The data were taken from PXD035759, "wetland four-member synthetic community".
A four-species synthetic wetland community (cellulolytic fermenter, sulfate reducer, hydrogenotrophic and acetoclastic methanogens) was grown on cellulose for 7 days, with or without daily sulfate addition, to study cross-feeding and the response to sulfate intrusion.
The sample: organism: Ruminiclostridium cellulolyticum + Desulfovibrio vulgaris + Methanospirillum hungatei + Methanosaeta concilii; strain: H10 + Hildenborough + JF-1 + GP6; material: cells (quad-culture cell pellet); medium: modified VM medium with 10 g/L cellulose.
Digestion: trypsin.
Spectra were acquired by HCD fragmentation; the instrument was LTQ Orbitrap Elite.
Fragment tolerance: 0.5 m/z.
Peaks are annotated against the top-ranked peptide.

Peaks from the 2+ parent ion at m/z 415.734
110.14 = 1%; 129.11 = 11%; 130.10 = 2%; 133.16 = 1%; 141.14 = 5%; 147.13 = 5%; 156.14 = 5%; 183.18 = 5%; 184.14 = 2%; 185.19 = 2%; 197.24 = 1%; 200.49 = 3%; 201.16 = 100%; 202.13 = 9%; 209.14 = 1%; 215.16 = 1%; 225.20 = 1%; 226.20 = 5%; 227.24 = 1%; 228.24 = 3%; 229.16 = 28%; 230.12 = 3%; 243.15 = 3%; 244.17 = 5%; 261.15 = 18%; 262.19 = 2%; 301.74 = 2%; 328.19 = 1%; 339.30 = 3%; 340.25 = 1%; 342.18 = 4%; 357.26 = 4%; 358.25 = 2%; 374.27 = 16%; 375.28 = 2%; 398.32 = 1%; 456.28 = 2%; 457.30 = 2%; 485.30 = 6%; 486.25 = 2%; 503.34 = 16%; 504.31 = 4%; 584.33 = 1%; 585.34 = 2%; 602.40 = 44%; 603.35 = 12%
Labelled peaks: 129.11 y1-H2O; 147.13 y1; 201.16 a2; 229.16 b2; 244.17 y2-NH3; 261.15 y2; 357.26 y3-NH3; 374.27 y3; 375.28 y3+i; 485.30 y4-H2O; 503.34 y4; 504.31 y4+i; 602.40 y5; 603.35 y5+i
Peptide candidates:
* DIVELNK [confident]
Modifications: none; Calculated monoisotopic mass: 829.4545 Da; Intensity explained: 77%; Backbone bonds with an ion: 5 of 6; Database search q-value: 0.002; Source protein: Large ribosomal subunit protein uL29 (rpmC, B8I7Y7); Residues: 10-16; Neutral mass: 829.453 Da